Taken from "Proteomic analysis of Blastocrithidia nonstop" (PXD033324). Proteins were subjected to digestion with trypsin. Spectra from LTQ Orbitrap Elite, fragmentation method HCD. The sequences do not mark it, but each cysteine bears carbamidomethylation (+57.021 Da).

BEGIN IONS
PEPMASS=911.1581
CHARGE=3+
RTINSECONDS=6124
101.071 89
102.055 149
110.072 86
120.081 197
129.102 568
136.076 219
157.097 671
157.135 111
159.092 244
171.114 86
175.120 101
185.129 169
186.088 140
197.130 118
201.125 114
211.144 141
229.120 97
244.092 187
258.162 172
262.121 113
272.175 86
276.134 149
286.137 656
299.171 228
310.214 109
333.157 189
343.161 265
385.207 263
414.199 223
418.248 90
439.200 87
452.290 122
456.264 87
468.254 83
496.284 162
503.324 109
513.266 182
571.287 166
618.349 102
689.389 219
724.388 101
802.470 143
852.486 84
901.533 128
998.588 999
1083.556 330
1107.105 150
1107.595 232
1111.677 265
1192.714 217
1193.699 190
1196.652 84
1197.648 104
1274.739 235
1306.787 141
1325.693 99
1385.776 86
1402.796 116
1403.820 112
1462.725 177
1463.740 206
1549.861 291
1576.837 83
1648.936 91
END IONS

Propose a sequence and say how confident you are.
GVEVWVAVNEVFQYLPVIADIDKK (prob. 99%)

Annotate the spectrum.
503.324: y4, 618.349: y5, 689.389: y6, 802.470: y7, 901.533: y8, 998.588: y9, 1111.677: y10, 1274.739: y11, 1402.796: y12, 1549.861: y13, 1648.936: y14, 157.097: b2, 286.137: b3, 385.207: b4, 571.287: b5, 1083.556: b10, 1385.776: y12-NH3, 129.102: a2, 157.135: int IA-CO, 171.114: int VA, 185.129: int IA, 197.130: int PV, 201.125: int VE-CO, 211.144: int LP, 229.120: int VE, 244.092: int NE, 276.134: int FQ, 310.214: int LPV, 343.161: int VNE, 414.199: int AVNE, 439.200: int FQY, 456.264: int VWVA, 101.071: immonium Q, 102.055: immonium E, 120.081: immonium F, 136.076: immonium Y, 159.092: immonium W

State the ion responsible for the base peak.
The annotation at m/z 998.588 is y9, which stands for the last 9 residues (PVIADIDKK), charge 1+.